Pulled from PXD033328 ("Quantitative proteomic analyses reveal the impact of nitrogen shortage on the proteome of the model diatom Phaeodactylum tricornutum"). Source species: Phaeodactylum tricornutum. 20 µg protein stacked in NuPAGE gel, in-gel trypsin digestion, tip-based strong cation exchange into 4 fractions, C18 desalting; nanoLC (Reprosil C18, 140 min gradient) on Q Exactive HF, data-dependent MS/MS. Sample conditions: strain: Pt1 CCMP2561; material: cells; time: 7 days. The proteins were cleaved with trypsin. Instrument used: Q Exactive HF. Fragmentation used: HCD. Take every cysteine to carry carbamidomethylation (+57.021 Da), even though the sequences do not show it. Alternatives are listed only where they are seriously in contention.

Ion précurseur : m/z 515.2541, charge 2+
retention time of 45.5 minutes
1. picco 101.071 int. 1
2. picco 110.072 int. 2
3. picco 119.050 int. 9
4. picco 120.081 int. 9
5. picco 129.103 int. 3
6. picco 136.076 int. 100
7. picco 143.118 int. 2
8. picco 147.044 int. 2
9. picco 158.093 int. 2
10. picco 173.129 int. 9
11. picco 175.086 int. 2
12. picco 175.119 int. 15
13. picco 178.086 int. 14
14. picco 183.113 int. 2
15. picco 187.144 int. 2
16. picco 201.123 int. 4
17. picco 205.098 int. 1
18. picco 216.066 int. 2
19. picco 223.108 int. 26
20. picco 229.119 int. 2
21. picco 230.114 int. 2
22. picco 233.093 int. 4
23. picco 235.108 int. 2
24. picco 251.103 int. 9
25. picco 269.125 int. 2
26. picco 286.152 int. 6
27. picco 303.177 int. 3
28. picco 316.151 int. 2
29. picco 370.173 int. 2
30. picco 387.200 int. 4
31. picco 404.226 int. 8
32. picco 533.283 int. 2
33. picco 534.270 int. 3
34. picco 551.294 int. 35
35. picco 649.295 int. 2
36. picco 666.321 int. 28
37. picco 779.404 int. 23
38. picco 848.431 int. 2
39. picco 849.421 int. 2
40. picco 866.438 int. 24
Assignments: y1 at 175.119; y2 at 303.177; y3 at 404.226; y4 at 551.294; y5 at 666.321; y6 at 779.404; y7 at 866.438; b2 at 251.103; y1-NH3 at 158.093; y2-NH3 at 286.152; y3-NH3 at 387.200; y4-H2O at 533.283; y4-NH3 at 534.270; y5-NH3 at 649.295; y7-H2O at 848.431; b2-H2O at 233.093; a2 at 223.108; internal SL-CO at 173.129; internal SL-H2O at 183.113; internal SL at 201.123; internal LD at 229.119; internal TQ at 230.114; internal SLD at 316.151; Imm-Q at 101.071; Imm-F at 120.081; Imm-Y at 136.076
Best candidate: YSLDFTQR
Est. probability: 99%
Lower-ranked matches: none in contention
Monoisotopic mass: 1028.4927 Da
Precursor error: +0.9 ppm
Share of listed intensity explained: 88%
Bonds covered: 7 of 7
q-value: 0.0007
Protein match: Argininosuccinate synthase (PTTT1_LOCUS7083, A0A8J9SPG7)
Measured neutral mass: 1028.494 Da
Stretches of unproven order: none